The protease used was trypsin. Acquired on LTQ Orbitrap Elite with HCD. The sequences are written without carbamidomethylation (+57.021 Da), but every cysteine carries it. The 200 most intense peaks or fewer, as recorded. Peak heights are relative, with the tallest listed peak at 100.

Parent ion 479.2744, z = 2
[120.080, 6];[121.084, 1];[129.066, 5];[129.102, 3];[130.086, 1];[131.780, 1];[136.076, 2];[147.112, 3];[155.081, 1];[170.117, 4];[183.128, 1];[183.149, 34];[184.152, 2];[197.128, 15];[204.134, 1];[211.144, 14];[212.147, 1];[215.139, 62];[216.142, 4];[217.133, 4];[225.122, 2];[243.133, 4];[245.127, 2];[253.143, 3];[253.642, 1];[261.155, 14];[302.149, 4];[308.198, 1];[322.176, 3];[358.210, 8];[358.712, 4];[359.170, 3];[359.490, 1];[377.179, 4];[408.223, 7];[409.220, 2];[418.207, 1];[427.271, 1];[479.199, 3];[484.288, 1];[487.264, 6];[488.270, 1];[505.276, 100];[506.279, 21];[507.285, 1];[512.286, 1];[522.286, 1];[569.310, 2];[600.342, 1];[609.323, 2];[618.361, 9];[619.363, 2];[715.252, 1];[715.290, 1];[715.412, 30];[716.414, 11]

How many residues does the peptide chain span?
It contains 9 residues.

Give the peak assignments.
immonium F 120.080 | immonium F iso1 121.084 | y1-H2O 129.102 | y1-NH3 130.086 | y1 147.112 | internal IP-CO 183.149 | internal IP-CO iso1 184.152 | y2 204.134 | internal IP 211.144 | internal IP iso1 212.147 | a2 215.139 | a2 iso1 216.142 | internal PF-CO 217.133 | b2-H2O 225.122 | b2 243.133 | internal PF 245.127 | y5++ 253.143 | y5++ iso1 253.642 | y3 261.155 | internal PFG 302.149 | internal PLP 308.198 | b3-H2O 322.176 | y7++ 358.210 | y7++ iso1 358.712 | internal PFGG 359.170 | y4 408.223 | y5 505.276 | y5 iso1 506.279 | y5 iso2 507.285 | internal PLPFG 512.286 | internal PLPFGG 569.310 | y6 618.361 | y6 iso1 619.363 | y7 715.412 | y7 iso1 716.414

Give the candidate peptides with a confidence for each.
EIPLPFGGK [0.99]